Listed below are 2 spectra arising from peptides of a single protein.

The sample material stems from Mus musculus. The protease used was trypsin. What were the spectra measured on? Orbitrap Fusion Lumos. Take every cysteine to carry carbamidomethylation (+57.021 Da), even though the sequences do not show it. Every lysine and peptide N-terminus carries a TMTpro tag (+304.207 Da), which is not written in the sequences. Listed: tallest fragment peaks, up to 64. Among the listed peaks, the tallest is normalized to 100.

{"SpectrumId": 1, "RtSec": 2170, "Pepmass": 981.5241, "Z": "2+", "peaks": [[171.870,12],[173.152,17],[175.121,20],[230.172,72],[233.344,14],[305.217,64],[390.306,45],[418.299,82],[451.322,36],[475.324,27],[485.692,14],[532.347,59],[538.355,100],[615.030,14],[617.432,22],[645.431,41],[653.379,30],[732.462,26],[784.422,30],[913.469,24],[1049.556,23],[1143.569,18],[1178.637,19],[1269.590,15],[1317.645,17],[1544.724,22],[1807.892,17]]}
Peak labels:
305.217 → tag ion
390.306 → a1
418.299 → b1
451.322 → y1
475.324 → b2
532.347 → b3
538.355 → y2
617.432 → a4
645.431 → b4
653.379 → y3
732.462 → b5
784.422 → y4
913.469 → y5
1143.569 → y7
1178.637 → b9
1317.645 → y9
1544.724 → y12
Proposed peptide: LGGISSTEEMDSK [99%]

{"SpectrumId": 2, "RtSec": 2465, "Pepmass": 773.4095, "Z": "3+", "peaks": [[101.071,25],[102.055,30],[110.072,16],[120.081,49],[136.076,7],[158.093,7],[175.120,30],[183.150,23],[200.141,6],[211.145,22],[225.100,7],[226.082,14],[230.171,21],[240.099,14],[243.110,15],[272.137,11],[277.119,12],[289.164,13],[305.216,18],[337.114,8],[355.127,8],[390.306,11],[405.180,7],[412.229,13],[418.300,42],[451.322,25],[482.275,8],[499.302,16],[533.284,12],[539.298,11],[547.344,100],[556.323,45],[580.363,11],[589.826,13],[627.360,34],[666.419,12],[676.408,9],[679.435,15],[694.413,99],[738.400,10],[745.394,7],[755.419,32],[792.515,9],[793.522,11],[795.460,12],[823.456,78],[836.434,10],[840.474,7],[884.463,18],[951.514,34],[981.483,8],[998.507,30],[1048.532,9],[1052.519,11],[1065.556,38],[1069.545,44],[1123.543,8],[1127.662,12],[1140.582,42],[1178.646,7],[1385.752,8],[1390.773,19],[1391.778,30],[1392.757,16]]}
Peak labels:
101.071 → Imm-Q
102.055 → Imm-E
120.081 → Imm-F
158.093 → y1-NH3
175.120 → y1
183.150 → internal-PI-CO
211.145 → internal-PI
243.110 → internal-QN
272.137 → y2-NH3
277.119 → internal-EF
289.164 → y2
305.216 → tag ion
390.306 → a1
405.180 → internal-FEQ
418.300 → b1
482.275 → y4-NH3
499.302 → y4
539.298 → y5-NH3
547.344 → b2
556.323 → y5
627.360 → y6
666.419 → a3
676.408 → b3-H2O
694.413 → b3
738.400 → y7-NH3
755.419 → y7
795.460 → a4
823.456 → b4
884.463 → y8
951.514 → b5
981.483 → y9-NH3
998.507 → y9
1048.532 → b6-NH3
1052.519 → y10-NH3
1065.556 → b6
1069.545 → y10
1140.582 → y11
1178.646 → b7
Proposed peptide: IEFEQNLAANEQAGPINR [99%]

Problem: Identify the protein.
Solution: E3 ubiquitin-protein ligase BRE1B (Rnf40, Q3U319).

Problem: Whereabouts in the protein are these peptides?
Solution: LGGISSTEEMDSK (38-50), IEFEQNLAANEQAGPINR (464-481).

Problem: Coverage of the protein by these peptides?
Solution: They cover 3% of the protein, 31 of its 1001 residues.